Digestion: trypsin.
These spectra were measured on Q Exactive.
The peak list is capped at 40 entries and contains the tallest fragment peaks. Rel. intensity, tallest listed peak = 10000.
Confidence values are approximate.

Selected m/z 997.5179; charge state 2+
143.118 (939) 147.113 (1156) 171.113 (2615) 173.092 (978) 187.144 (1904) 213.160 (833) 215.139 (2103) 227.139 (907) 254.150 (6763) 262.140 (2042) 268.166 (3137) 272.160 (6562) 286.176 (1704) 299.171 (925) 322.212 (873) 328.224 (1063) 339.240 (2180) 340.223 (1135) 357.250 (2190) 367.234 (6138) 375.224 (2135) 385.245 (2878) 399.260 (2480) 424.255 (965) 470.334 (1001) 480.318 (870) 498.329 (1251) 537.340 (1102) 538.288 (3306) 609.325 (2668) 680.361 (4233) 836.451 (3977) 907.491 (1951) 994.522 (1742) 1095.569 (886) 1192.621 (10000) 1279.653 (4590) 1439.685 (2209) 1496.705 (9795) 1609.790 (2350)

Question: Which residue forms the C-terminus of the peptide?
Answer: K = lysine.

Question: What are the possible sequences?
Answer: VATLLGC[+57.0215]SPTSAGVAAYLDK [very high, 99%]

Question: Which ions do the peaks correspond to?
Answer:
1192.62 y12
1496.71 y15
254.15 b3-H2O
272.16 b3
367.23 b4-H2O
1279.65 y13
680.36 y6
836.45 y8
538.29 y4
268.17 int(ATL-H2O)
385.25 b4
609.33 y5
171.11 b2
399.26 int(ATLL)
1609.79 y16
1439.69 y14
357.25 a4
375.22 y3
215.14 int(TL)
262.14 y2
907.49 y9
187.14 int(TL-CO)
994.52 y10
286.18 int(ATL)
498.33 b5
147.11 y1
537.34 b6-H2O
328.22 int(TLL)
470.33 a5
173.09 int(AT)
143.12 a2
299.17 int(AGVA)
1095.57 y11
480.32 b5-H2O

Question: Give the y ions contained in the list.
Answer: y1, y2, y3, y4, y5, y6, y8, y9, y10, y11, y12, y13, y14, y15 and y16.